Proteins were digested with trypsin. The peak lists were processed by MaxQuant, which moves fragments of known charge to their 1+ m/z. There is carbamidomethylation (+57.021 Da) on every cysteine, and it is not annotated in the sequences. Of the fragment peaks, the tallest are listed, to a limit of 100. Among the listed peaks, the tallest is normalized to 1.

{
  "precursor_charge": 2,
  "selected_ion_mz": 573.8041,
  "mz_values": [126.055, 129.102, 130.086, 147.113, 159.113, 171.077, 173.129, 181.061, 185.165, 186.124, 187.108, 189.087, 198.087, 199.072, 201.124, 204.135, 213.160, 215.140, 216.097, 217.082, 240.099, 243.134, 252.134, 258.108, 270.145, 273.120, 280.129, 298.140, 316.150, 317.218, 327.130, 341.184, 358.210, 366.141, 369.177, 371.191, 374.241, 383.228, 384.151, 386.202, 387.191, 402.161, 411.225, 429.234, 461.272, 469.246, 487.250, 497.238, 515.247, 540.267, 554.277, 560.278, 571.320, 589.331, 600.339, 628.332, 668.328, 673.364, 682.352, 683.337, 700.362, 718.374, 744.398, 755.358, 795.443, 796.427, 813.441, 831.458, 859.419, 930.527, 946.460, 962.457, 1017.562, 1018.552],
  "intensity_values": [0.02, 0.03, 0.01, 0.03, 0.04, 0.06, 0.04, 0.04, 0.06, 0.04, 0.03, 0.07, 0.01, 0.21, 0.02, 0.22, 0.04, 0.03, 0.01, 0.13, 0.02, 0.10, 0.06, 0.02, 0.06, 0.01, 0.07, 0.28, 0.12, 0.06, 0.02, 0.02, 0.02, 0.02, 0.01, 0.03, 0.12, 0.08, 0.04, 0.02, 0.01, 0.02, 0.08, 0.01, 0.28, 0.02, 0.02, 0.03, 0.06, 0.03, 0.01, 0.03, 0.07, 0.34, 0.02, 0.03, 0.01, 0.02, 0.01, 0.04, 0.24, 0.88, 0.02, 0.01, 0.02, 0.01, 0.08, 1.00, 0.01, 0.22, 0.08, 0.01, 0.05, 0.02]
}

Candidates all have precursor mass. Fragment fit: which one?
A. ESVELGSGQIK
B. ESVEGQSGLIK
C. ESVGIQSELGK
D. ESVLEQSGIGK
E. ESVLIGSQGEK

D, ESVLEQSGIGK. A count of matched b and y ions gives 7 for A, 6 for B, 8 for C, 13 for D and 8 for E.

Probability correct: 99%
Fragment ions:
831.458: y8
718.374: y7
589.331: y6
461.272: y5
298.140: b3-18
700.362: y7-18
204.135: y2
930.527: y9
199.072: b2-18
217.082: b2
374.241: y4
316.150: b3
243.134: internal LE
813.441: y8-18
411.225: b4-18
571.320: y6-18
189.087: a2
317.218: y3
185.165: internal VL-28
1017.562: y10
213.160: internal VL
186.124: y2-18
187.108: y2-17
215.140: internal LE-28
129.102: y1-18
147.113: y1
371.191: internal LEQ
540.267: b5-18
258.108: internal EQ
386.202: internal QSGI
402.161: internal EQSG
240.099: internal EQ-18
273.120: internal QSG
668.328: b6-18
429.234: b4
216.097: internal QS
198.087: internal QS-18
130.086: y1-17
755.358: b7-18